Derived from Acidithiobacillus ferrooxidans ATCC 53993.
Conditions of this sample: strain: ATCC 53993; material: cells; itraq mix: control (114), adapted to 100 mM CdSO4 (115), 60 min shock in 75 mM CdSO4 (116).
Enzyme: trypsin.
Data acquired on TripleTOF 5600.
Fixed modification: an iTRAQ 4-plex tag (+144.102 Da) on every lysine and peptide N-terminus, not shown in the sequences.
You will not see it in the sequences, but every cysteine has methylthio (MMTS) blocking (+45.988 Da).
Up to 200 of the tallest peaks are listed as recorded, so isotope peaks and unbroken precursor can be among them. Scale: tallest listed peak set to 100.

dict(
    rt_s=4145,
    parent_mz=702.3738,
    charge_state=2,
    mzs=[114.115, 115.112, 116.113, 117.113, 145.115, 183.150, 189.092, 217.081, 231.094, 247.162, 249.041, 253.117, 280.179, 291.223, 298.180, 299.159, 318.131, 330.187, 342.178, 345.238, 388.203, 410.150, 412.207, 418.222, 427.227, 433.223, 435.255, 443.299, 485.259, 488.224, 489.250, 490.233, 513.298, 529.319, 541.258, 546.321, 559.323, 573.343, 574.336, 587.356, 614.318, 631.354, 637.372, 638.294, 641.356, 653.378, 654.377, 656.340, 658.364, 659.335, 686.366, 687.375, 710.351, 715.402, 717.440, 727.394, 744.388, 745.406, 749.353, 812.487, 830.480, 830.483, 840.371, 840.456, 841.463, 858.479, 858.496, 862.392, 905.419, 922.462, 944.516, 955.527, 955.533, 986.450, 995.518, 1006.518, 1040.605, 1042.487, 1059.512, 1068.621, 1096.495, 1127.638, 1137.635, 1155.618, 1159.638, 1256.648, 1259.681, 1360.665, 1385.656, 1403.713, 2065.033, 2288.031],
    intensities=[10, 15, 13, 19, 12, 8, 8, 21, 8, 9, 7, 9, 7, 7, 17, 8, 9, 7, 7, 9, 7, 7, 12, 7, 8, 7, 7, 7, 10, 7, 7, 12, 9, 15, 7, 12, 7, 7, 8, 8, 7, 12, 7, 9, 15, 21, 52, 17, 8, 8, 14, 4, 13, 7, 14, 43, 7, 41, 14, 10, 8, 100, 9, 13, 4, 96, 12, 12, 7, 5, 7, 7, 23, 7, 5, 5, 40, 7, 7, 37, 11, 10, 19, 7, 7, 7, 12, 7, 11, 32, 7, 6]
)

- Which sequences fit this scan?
  LRDESIPISET
Est. probability: 0.99
Other possibilities: n/a

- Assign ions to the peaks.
  114.12: tag reporter
115.11: tag reporter
116.11: tag reporter
117.11: tag reporter
231.09: y2-H2O
318.13: y3-H2O
529.32: b3
641.36: y6-H2O
658.36: b4
727.39: b5-H2O
745.41: b5
830.48: a6
840.46: b6-H2O
841.46: b6-H2O isotope
858.48: b6
955.53: b7
1068.62: b8
1137.64: b9-H2O

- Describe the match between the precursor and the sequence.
  The mass error is -6.8 ppm, as the calculated m/z is 702.3786.

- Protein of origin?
  Uncharacterized protein (DN052_00240, A0A2W1KGN4), residues 58 to 68.